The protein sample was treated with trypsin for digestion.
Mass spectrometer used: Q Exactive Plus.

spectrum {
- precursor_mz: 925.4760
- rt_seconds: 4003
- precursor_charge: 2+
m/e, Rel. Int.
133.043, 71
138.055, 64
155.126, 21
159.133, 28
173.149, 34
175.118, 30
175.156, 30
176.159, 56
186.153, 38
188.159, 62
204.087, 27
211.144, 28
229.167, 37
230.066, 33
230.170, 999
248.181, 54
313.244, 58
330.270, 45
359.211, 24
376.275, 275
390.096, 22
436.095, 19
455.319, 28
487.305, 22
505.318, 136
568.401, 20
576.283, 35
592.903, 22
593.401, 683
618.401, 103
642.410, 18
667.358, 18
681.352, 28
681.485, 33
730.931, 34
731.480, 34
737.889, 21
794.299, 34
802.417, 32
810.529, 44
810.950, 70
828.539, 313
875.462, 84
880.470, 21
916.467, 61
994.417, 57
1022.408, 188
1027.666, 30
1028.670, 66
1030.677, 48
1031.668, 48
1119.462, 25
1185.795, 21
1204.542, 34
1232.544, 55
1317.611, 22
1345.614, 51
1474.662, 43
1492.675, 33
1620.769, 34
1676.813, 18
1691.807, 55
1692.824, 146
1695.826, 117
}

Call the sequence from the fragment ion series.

Precursor record: m/z 925.4760 | charge 2+ | neutral mass 1848.937 Da.

Start at 19.018 (water plus a proton) and follow the y series from the C-terminus:
y1 376.275: +357.257 = K(+229.16)
y2 505.318: +129.043 = E
y3 618.401: +113.083 = L/I
y4 731.480: +113.079 = L/I
y5 828.539: +97.059 = P
End of the y ladder to MH+: 1021.41 = a gap, not read here

b ions, from the N-terminus, starting at a proton (1.007):
b1 359.211: +358.204 = E with the terminal +229.16
b ion 794.299: +435.088 = a gap, not read here
b ion 1022.408: +228.109 = a mass that would fit D + L/I, or E + V, or M + P
b ion 1119.462: +97.054 = P
b ion 1232.544: +113.082 = L/I
b ion 1345.614: +113.070 = L/I
b ion 1474.662: +129.048 = E
Mass difference, last b ion to MH+ minus H2O: 357.27 = K(+229.16)

Sequence with mass gaps: [TMT6plex]-E{435.088}{228.109}PLLEK[TMT6plex]. Mass does not tell L from I, so L stands for either.

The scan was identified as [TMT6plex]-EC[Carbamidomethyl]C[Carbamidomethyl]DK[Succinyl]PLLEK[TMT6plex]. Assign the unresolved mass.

Gap 435.088 -> C[Carbamidomethyl]C[Carbamidomethyl]D (435.088)
Gap 228.109 -> K[Succinyl] (228.111)
Peptide mass: 1848.937 Da (calculated).

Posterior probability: 0.90
Assignments: imm. C(cam) at 133.043, tag ion at 230.170, b1 at 359.211, y1 at 376.275, internal C[Carbamidomethyl]C[Carbamidomethyl]D at 436.095, y2-H2O at 487.305, y2 at 505.318, y3 at 618.401, y4 at 731.480, b4 at 794.299, y5-H2O at 810.529, y5 at 828.539, precursor-H2O 2+ at 916.467, a5 at 994.417, b5 at 1022.408, b6 at 1119.462, b7 at 1232.544, b8 at 1345.614, b9 at 1474.662